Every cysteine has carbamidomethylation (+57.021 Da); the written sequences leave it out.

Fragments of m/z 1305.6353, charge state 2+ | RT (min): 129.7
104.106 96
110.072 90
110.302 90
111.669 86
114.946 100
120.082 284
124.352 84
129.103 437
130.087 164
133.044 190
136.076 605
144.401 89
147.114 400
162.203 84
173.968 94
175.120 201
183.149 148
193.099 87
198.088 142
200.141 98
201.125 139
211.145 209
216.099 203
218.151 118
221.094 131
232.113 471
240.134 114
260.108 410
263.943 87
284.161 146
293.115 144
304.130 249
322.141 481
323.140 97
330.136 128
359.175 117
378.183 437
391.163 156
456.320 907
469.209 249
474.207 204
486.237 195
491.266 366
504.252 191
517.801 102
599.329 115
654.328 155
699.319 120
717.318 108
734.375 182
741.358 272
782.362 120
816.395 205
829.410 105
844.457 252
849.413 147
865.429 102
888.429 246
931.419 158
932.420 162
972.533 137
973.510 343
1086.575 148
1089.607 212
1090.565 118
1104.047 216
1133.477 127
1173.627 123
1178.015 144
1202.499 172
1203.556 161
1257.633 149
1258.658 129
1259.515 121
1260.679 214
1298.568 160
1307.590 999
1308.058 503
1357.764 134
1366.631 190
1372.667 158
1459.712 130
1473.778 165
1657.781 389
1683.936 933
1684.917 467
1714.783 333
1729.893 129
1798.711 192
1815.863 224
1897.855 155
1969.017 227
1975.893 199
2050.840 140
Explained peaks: y1 +K at 147.11; y4 +PLV at 456.32; y7 +CLD at 844.46; y8 +Q at 972.53; y11 +GDI at 1257.63; y12 +D at 1372.67; y13 +S at 1459.71; y15 +PT at 1657.78; y15++ at 829.41; y17 +TG at 1815.86; y18 +C at 1975.89; b2 +GY at 221.09; b3 +T at 322.14; y1-H2O at 129.10; y1-NH3 at 130.09; y16-NH3++ at 849.41; b3-H2O at 304.13; b5-H2O at 504.25; a2 at 193.10; C(cam) immonium at 133.04; Y immonium at 136.08
Peptide candidates:
#1 GYTISLCTGPTSDGDIQCLDPLVK (prob. 99%)
Modified residues: only the fixed ones
Error: +7.9 ppm
From protein: Cell wall synthesis protein KRE9 (KRE9, O74226)
Protein's organism: Candida albicans
Observed mass: 2609.256 Da
Order not shown by the fragments: G1-Y2, I4-L6, T8-G9, P10-T11, G14-I16, C18-D20, P21-V23

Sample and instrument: organism=Candida albicans. The sample: material: isolated mitochondria; extract: FASP trypsin digest. The digest was prepared with trypsin. The measurements used LTQ Orbitrap Elite as the mass spectrometer and HCD for fragmentation.